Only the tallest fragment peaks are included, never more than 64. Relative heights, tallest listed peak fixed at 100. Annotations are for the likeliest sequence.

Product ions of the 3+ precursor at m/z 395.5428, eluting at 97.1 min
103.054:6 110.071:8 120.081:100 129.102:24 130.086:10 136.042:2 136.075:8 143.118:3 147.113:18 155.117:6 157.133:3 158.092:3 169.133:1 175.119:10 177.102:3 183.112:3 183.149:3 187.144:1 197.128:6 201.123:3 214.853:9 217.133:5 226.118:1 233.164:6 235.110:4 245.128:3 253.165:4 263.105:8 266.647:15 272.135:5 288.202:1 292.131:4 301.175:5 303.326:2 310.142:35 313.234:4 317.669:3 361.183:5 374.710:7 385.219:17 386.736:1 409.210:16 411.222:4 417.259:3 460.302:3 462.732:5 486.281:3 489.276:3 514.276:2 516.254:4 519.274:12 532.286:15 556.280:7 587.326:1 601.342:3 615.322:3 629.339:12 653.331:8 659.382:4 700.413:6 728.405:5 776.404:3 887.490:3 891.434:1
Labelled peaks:
147.113 y1
310.142 y2
409.210 y3
556.280 y4
653.331 y5
462.732 y7(2+)
519.274 y8(2+)
417.259 b3
532.286 b4
266.647 b4(2+)
629.339 b5
776.404 b6
129.102 y1-H2O
130.086 y1-NH3
292.131 y2-H2O
514.276 b4-H2O
233.164 a2
601.342 a5
217.133 int. PF-CO
235.110 int. VM[Dioxidation]-CO
245.128 int. PF
263.105 int. VM[Dioxidation]
272.135 int. RD
385.219 int. LRD
516.254 int. RDPF
120.081 immonium F
Proposed peptides: {"FLRDPFVM[Dioxidation]K": "90%"}
Theoretical neutral mass: 1183.6060 Da
Matched intensity: 70%
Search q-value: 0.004
Measured neutral mass: 1183.607 Da
Residues the ladder does not order: none

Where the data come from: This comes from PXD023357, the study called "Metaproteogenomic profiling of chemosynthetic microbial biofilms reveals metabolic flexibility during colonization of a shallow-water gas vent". Recorded for this sample: organism: microbial mat metagenome (Epsilon- and Gammaproteobacteria); material: filamentous microbial biofilm; setting: shallow-water marine gas vent, about 3 m depth; extract: total protein, Laemmli buffer and urea, in-gel trypsin digest; method: label-free nanoLC-MS/MS, C18, Q Exactive HF, data-dependent acquisition. Protease: trypsin.